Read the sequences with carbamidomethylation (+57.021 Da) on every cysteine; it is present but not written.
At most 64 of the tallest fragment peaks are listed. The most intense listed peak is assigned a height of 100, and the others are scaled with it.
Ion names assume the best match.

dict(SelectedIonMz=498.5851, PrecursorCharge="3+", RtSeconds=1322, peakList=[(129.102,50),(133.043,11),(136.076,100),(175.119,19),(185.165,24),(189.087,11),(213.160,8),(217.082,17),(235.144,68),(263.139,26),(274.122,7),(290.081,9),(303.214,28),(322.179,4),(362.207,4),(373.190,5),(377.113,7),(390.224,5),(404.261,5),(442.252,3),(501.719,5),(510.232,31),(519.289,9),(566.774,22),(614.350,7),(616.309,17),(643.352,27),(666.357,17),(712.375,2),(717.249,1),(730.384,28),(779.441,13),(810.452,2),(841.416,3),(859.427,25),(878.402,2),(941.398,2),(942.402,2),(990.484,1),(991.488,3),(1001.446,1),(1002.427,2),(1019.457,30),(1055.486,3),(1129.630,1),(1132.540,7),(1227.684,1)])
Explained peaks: 175.119 = y1 +R | 303.214 = y2 +K | 643.352 = y5 +PQD | 322.179 = y5++ | 730.384 = y6 +S | 859.427 = y7 +E | 1019.457 = y8 +C | 510.232 = y8++ | 1132.540 = y9 +L | 566.774 = y9++ | 616.309 = y10++ +V | 263.139 = b2 +YV | 362.207 = b3 +V | 712.375 = y6-H2O | 841.416 = y7-H2O | 1001.446 = y8-H2O | 1002.427 = y8-NH3 | 501.719 = y8-NH3++ | 235.144 = a2 | 185.165 = int(VL-CO) | 189.087 = int(ES-CO) | 213.160 = int(VL) | 217.082 = int(ES) | 274.122 = int(LC) | 290.081 = int(CE) | 373.190 = int(VLC) | 377.113 = int(CES) | 133.043 = immonium C(cam) | 136.076 = immonium Y
Best match: YVVLCESPQDKR
Chance of being right: 99%
Mods: only the fixed ones
Calculated monoisotopic mass: 1492.7344 Da
Cleavages seen: 8 of 11
Organism: Homo sapiens
Precursor neutral mass: 1492.733 Da

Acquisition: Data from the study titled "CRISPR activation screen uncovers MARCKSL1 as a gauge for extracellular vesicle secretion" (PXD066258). Species: Homo sapiens. The proteins underwent trypsin digestion. Tandem mass spectra were obtained by HCD.